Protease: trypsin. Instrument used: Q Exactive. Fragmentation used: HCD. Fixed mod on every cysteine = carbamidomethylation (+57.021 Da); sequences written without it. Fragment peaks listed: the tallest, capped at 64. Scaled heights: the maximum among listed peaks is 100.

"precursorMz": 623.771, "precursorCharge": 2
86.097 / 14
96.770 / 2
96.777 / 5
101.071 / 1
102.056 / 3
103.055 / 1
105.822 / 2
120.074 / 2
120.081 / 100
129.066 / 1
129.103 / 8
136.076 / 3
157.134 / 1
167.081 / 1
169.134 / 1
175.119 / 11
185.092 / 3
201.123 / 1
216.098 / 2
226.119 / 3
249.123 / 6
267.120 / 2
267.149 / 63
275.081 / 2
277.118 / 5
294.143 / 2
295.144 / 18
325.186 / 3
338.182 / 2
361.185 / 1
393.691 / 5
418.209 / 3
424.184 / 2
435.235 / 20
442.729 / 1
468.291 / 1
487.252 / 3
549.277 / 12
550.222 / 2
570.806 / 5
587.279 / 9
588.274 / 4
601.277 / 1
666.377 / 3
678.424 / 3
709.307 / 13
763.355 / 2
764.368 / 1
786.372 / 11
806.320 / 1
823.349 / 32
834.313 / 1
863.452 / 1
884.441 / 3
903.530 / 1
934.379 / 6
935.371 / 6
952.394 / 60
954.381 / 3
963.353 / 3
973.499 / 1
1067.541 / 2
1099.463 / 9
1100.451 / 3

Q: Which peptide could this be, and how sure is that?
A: FFENCNPYR
Conf.: confident

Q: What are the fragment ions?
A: 175.119 y1+ | 338.182 y2+ | 435.235 y3+ | 549.277 y4+ | 709.307 y5+ | 823.349 y6+ | 952.394 y7+ | 1099.463 y8+ | 295.144 b2+ | 424.184 b3+ | 418.209 y3-NH3+ | 806.320 y6-NH3+ | 934.379 y7-H2O+ | 935.371 y7-NH3+ | 267.149 a2+ | 249.123 int. FE-CO | 275.081 int. NC | 277.118 int. FE | 102.056 imm E | 120.081 imm F | 136.076 imm Y

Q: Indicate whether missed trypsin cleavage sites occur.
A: The peptide contains none.

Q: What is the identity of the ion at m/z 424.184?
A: Ion: b3+. m/z: 424.184. Corresponds to the first 3 residues (FFE), charge 1+.

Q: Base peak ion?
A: You are looking at imm F at m/z 120.081, which corresponds to the immonium ion of phenylalanine.